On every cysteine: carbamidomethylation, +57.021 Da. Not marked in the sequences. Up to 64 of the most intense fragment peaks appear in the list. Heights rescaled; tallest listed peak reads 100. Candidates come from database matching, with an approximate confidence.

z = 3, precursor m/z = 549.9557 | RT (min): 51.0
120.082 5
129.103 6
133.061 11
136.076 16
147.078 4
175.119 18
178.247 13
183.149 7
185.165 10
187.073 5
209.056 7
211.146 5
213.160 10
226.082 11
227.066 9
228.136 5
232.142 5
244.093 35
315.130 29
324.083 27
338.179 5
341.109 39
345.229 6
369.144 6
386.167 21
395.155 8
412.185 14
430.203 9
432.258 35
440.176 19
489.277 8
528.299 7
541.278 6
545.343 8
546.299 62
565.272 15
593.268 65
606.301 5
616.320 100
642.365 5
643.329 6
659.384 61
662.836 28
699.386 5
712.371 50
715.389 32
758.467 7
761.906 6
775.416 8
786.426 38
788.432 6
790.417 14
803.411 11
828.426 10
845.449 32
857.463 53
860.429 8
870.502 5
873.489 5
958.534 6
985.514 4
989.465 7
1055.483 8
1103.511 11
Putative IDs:
- RGESYPLGENISIGR, 99%
Formula: C70H114N22O24
Error: +4.6 ppm
Explained intensity: 32%
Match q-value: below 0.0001
Neutral mass: 1646.845 Da
Residues the ladder does not order: R1-S4
Fragment ions:
136.076: Y immonium
175.119: y1
232.142: y2
345.229: y3
430.203: b4
432.258: y4
528.299: y10 2+
545.343: y5
565.272: a5
593.268: b5
642.365: y6-NH3
659.384: y6
775.416: a7
788.432: y7
803.411: b7
828.426: y8-NH3
845.449: y8
860.429: b8
958.534: y9
989.465: b9
1103.511: b10

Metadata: The sample was sourced from Moorella thermoacetica ATCC 39073. Sample conditions: strain: ATCC 39073. Protease: trypsin. MS2 spectra: HCD, acquired on Orbitrap Fusion Lumos.